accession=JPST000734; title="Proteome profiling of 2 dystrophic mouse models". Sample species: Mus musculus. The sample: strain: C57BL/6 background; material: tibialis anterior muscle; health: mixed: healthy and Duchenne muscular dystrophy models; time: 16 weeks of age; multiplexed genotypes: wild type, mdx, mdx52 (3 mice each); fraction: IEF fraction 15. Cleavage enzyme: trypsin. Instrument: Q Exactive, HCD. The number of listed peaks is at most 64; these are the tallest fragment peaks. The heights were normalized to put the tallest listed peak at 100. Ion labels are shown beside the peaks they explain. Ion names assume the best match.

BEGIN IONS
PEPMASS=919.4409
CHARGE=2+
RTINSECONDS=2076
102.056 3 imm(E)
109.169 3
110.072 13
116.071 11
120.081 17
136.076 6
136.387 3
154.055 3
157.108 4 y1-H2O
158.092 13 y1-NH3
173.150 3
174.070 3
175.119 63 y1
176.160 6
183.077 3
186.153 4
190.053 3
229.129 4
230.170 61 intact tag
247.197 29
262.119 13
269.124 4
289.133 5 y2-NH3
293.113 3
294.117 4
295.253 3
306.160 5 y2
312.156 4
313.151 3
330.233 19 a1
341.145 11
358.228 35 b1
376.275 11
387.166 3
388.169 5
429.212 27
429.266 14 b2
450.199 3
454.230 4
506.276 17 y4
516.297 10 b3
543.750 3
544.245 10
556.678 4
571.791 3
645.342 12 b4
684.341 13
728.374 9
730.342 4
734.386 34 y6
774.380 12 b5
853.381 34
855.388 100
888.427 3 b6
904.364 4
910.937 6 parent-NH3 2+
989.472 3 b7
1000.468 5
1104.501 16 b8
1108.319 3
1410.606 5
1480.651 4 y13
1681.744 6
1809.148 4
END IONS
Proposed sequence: (+229.16)-QASEENTDVETVMR
Probability: 99%
Formula: C71[13C]4H125N20[15N]O30S; Calculated mass: 1836.8726 Da; Matched intensity: 45%; Protein's organism: Mus musculus; Measured neutral mass: 1836.867 Da